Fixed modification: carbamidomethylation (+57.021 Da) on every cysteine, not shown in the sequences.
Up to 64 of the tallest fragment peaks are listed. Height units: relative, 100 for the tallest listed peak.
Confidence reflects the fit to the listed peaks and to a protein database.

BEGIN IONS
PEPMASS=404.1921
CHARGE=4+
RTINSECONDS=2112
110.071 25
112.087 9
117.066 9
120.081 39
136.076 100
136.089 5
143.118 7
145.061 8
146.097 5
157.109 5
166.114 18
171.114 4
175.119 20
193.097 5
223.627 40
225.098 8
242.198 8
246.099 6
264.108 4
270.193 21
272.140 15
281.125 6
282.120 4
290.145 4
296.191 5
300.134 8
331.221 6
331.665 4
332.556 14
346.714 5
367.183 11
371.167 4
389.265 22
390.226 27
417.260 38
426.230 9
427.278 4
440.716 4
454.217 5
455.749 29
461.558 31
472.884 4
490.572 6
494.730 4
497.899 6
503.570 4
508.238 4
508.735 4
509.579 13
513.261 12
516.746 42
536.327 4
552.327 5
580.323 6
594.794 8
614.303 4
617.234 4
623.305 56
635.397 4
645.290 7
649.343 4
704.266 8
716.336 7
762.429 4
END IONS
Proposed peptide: SGSHGYDMSTFIRR
Confidence in the match: almost certain, 99%
PTMs: none
Chemical formula: C68H104N22O22S
Precursor mass error: -1.4 ppm
Matched intensity: 65%
Cleavages seen: 12 of 13
Peak assignments:
mz,ion
136.076,imm(Y)
623.305,y10^2
120.081,imm(F)
417.260,internal FIR
461.558,y11^3
455.749,y7^2
390.226,y6^2
110.071,imm(H)
270.193,internal IR
175.119,y1
166.114,y2^2
509.579,y13^3
513.261,y8^2
117.066,a2
112.087,imm(R-NH3)
242.198,internal IR-CO
594.794,y9^2
225.098,internal SH
145.061,b2
704.266,b7
490.572,y12^3
331.221,y2
157.109,y1-H2O
346.714,y5^2
296.191,y4^2
282.120,internal GSH
427.278,y3-NH3
614.303,y10-H2O^2
264.108,internal GSH-H2O
762.429,y6-NH3

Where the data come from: Species in the dataset: Homo sapiens and Mus musculus. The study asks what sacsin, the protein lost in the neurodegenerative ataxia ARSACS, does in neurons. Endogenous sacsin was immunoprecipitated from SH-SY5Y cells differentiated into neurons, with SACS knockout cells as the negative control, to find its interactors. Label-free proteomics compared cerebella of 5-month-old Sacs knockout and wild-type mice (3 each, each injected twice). Sample conditions: strain: C57BL/6; material: cerebellum; genotype: wild type; extract: whole tissue lysate (8 M urea); method: Orbitrap Exploris 480. Protease: trypsin. Fragmentation mode: HCD.